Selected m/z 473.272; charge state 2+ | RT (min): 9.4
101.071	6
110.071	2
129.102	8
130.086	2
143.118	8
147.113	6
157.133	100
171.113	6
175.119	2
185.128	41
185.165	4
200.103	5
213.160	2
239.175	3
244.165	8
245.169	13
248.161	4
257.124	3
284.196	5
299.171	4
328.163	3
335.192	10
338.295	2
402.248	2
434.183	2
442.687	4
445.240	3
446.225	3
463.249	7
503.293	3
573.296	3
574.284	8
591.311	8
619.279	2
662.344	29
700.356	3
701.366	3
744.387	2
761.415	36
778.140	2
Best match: AIVAQQSTK (0.99)
PTMs: none
Calculated mass: 944.5291 Da
Intensity explained: 86%
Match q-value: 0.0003
Stretches of unproven order: A1-I2
Annotation: y1 147.113 | y2 248.161 | y3 335.192 | y4 463.249 | y5 591.311 | y6 662.344 | y7 761.415 | b2 185.128 | b3 284.196 | y1-H2O 129.102 | y1-NH3 130.086 | y4-H2O 445.240 | y4-NH3 446.225 | y5-H2O 573.296 | y5-NH3 574.284 | y7-NH3 744.387 | a2 157.133 | VA-CO internal 143.118 | VA internal 171.113 | IV-CO internal 185.165 | AQ internal 200.103 | IV internal 213.160 | QQ internal 257.124 | VAQ internal 299.171 | AQQ internal 328.163 | imm. Q 101.071

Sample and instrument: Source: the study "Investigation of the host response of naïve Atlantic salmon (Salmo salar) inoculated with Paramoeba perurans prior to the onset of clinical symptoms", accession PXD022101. Sample from Salmo salar. Recorded for this sample: material: blood serum. The proteins had been digested by trypsin. Precursors were fragmented using HCD; instrument: Q Exactive.